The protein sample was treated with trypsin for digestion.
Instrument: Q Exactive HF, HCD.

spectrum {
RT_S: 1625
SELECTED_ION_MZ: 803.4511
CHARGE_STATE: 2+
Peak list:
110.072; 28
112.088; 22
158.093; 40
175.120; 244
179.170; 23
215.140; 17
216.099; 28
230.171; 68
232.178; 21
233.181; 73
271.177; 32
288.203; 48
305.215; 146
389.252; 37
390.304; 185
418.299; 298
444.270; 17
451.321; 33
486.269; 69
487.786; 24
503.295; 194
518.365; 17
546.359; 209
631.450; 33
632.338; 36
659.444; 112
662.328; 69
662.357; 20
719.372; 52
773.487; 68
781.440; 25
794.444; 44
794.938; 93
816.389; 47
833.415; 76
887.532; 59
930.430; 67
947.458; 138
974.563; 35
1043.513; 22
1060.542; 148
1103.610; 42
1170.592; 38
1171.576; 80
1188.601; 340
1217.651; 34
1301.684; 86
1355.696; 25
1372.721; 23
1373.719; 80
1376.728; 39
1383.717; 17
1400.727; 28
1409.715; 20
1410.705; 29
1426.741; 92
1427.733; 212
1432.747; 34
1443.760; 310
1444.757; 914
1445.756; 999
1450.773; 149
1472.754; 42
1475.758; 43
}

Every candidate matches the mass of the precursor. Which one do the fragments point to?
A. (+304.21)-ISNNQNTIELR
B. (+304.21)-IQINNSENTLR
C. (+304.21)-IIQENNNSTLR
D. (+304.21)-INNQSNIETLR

The answer is B, (+304.21)-IQINNSENTLR. Ion types: b and y; matched: 4 for A, 18 for B, 8 for C and 6 for D.

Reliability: very strong
Fragment assignments: 1188.601: y10, 418.299: b1, 175.120: y1, 546.359: b2, 503.295: y4, 390.304: a1, 1060.542: y9, 305.215: whole tag, 947.458: y8, 659.444: b3, 794.938: precursor-NH3²⁺, 1171.576: y10-NH3, 833.415: y7, 486.269: y4-NH3, 773.487: b4, 930.430: y8-NH3, 887.532: b5, 719.372: y6, 288.203: y2, 816.389: y7-NH3, 794.444: precursor-H2O²⁺, 1103.610: b7, 158.093: y1-NH3, 1170.592: y10-H2O, 389.252: y3, 632.338: y5, 974.563: b6, 1217.651: b8, 631.450: a3, 271.177: y2-NH3, 216.099: int NT, 1043.513: y9-NH3, 112.088: immonium R-NH3, 215.140: int TL, 518.365: a2